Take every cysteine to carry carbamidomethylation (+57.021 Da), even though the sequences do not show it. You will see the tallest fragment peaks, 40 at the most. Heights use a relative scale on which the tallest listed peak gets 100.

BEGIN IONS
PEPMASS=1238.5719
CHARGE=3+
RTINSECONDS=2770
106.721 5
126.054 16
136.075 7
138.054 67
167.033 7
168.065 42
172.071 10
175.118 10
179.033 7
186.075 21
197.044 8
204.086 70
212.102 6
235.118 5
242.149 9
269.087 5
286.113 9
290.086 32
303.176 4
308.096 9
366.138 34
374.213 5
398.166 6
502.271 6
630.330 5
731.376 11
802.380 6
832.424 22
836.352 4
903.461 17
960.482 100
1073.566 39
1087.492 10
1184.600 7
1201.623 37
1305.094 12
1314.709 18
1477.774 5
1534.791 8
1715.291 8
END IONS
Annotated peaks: 175.118 y1+ | 303.176 y2+ | 374.213 y3+ | 502.271 y4+ | 630.330 y5+ | 731.376 y6+ | 832.424 y7+ | 903.461 y8+ | 960.482 y9+ | 1073.566 y10+ | 1201.623 y11+ | 1314.709 y12+ | 1477.774 y13+ | 1534.791 y14+ | 172.071 b2+ | 286.113 b3+ | 1087.492 b11+ | 1184.600 y11-NH3+ | 1305.094 y22-H2O++ | 269.087 b3-NH3+ | 366.138 b4-NH3+ | 836.352 b9-NH3+ | 212.102 internal NP | 235.118 internal PH | 242.149 internal LQ | 398.166 internal PNGE | 136.075 Imm-Y
Possible peptides:
- NGNPNGEGLPHW[+15.9949]PEYDEQEGYLQIGATTQQAQR (confidence 0.50)
- NGNPNGEGLPHWP[+15.9949]EYDEQEGYLQIGATTQQAQR (confidence 0.15)
The doubt is over which residue is modified.

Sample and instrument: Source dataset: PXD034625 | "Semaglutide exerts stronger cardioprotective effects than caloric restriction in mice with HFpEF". Source species: Mus musculus. Sample conditions: material: blood plasma. Proteins were digested with trypsin. Method used for fragmentation: HCD.